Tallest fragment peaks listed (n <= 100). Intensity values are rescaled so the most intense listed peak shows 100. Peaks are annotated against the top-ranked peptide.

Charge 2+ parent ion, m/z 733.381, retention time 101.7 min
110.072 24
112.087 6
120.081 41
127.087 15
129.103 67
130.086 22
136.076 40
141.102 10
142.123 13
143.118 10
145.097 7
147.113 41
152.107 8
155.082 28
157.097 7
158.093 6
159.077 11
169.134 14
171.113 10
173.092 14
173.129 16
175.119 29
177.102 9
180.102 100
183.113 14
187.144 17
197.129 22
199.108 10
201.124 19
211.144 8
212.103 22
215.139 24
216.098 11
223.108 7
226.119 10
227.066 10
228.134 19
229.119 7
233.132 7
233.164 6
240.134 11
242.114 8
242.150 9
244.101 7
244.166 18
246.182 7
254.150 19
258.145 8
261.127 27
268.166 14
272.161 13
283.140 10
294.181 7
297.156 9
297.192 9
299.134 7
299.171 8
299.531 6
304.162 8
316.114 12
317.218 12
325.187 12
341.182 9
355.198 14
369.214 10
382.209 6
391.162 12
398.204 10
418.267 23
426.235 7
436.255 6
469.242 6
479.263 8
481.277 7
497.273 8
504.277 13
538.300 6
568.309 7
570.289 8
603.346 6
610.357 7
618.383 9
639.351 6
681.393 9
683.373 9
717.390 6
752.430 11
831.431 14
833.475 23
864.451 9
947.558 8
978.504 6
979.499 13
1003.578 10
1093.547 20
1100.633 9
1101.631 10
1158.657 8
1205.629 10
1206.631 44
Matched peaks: [(175.12, "y1 +R"), (304.16, "y2 +E"), (504.28, "y4 +SI"), (603.35, "y5 +V"), (717.39, "y6 +N"), (831.43, "y7 +N"), (978.50, "y8 +F"), (1205.63, "y10 +LN"), (261.13, "b2 +LM[+15.9949]"), (158.09, "y1-NH3"), (197.13, "b2-CH4SO"), (233.13, "a2"), (112.09, "R-NH3 immonium"), (120.08, "F immonium")]
Top candidate: LM[+15.9949]LNFNNVSIER
Confidence in the match: 0.90
Also possible: none
Modified residues: oxidation on M2 | Elemental formula: C63H104N18O20S | Calculated mass: 1464.7395 Da | Backbone bonds with an ion: 8 of 11 | Protein match: BPI fold-containing family B member 1 (Bpifb1, Q61114) | Position in protein: 394-405 | Species: Mus musculus
Another precursor seems to contribute: LTGTVGVAAVTAGPGLTNTVTAVK, charge 3, m/z 733.42; its peaks: y1 147.11, b2 215.14, y2 246.18, b3 272.16, y3 317.22, y4 418.27, y6 618.38, y8 833.48, y10 1003.58, y11 1100.63

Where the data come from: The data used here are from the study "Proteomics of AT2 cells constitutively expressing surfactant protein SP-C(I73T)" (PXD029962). The sample is from Mus musculus. Recorded for this sample: strain: C57BL/6J; material: isolated lung alveolar type 2 cells; genotype: Sftpc I73T knock-in (I73T/CreERT). The protease here was trypsin. Instrument and fragmentation method: Q Exactive HF, HCD.